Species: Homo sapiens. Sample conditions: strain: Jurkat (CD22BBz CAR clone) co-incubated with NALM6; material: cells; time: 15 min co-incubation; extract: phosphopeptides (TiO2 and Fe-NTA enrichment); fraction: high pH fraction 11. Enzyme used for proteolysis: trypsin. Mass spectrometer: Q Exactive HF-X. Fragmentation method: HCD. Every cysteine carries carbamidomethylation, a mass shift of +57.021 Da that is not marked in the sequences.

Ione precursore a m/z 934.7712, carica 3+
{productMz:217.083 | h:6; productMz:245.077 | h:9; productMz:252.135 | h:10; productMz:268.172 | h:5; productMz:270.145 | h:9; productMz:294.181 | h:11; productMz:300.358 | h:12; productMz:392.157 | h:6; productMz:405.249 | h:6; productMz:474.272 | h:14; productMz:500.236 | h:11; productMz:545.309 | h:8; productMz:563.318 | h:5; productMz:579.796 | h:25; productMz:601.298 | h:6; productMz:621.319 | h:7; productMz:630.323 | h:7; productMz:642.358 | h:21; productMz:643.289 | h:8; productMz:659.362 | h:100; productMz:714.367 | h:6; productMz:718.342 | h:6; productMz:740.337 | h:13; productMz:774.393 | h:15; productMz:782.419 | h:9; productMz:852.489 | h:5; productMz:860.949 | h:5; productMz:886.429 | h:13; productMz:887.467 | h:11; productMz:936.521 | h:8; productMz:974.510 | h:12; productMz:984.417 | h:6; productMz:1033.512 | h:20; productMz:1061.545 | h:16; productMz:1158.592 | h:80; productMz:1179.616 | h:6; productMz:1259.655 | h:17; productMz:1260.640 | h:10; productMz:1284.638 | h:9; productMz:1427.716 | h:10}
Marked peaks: 217.083 [a2] | 245.077 [b2] | 252.135 [int. PAT-H2O] | 268.172 [y2] | 270.145 [int. PAT] | 392.157 [int. PLT[+79.9663]] | 405.249 [int. PPPL] | 500.236 [int. PSSLD] | 579.796 [y10(2+)] | 621.319 [y11-H2O(2+)] | 630.323 [y11(2+)] | 643.289 [int. PPLS[+79.9663]PA] | 659.362 [y5] | 714.367 [y13(2+)] | 718.342 [b7-H3PO4] | 774.393 [y6] | 860.949 [y16-H3PO4(2+)] | 886.429 [b9-H3PO4] | 887.467 [y7] | 974.510 [y8] | 984.417 [b9] | 1061.545 [y9] | 1158.592 [y10] | 1259.655 [y11] | 1427.716 [y13]
Possible peptides: {"DEPPPLS[+79.9663]PAPLT[+79.9663]PATPSSLDPFFSR[+6.0201]": 0.99}
Modified residues: phosphorylation on S7, phosphorylation on T12 and a heavy SILAC label on R25
Chemical formula: C115[13C]6H184N28O44P2
Monoisotopic mass: 2801.2698 Da
Share of listed intensity explained: 72%
Bond coverage: 11 of 24
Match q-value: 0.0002
Species: Homo sapiens
Observed mass: 2801.292 Da
Order taken from the database: D1-E2, P3-A9, P10-T12, P13-A14, P21-F23, S24-R25